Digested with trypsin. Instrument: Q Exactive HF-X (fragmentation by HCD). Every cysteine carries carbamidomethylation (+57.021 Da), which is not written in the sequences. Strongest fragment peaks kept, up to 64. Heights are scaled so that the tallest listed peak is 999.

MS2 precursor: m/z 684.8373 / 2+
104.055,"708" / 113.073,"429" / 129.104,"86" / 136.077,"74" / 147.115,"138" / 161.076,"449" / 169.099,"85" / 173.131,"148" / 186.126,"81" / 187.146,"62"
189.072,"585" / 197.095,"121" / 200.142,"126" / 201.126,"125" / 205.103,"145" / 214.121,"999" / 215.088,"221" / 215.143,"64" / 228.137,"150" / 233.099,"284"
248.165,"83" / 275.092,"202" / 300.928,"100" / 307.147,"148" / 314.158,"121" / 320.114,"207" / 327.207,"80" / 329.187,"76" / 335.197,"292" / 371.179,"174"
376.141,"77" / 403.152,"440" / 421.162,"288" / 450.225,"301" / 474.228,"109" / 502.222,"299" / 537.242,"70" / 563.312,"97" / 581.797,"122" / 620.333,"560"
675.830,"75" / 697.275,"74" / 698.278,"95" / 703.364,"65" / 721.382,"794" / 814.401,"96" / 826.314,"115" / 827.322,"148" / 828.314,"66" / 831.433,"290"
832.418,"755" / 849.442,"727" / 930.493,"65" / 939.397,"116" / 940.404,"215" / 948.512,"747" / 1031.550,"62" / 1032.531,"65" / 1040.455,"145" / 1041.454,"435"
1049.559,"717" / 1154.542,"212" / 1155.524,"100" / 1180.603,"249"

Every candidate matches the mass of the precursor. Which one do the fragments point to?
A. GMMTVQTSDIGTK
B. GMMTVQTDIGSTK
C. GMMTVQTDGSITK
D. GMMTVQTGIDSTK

Choose D, GMMTVQTGIDSTK. A count of matched b and y ions gives 11 for A, 12 for B, 11 for C and 14 for D.

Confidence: 99%
Assigned peaks: {"104.055": "immonium M", "129.104": "y1-H2O", "147.115": "y1", "161.076": "a2", "173.131": "TV-CO internal", "189.072": "b2", "200.142": "VQ-CO internal", "201.126": "TV internal", "205.103": "MT-CO internal", "215.088": "MT-H2O internal", "228.137": "VQ internal", "233.099": "MT internal", "248.165": "y2", "320.114": "b3", "329.187": "TVQ internal", "335.197": "y3", "403.152": "b4-H2O", "421.162": "b4", "450.225": "y4", "502.222": "b5-H2O", "563.312": "y5", "581.797": "y11-H2O^2", "620.333": "y6", "675.830": "precursor-H2O^2", "721.382": "y7", "831.433": "y8-H2O", "832.418": "y8-NH3", "849.442": "y8", "930.493": "y9-H2O", "948.512": "y9", "1031.550": "y10-H2O", "1032.531": "y10-NH3", "1049.559": "y10", "1180.603": "y11"}
Another precursor seems to contribute: VNITLECTECK, 2+, precursor 683.83. Ions: b2 214.121, y2 307.147, b3 327.207, y4 537.242, y5 697.275, y6 826.314, y8 1040.455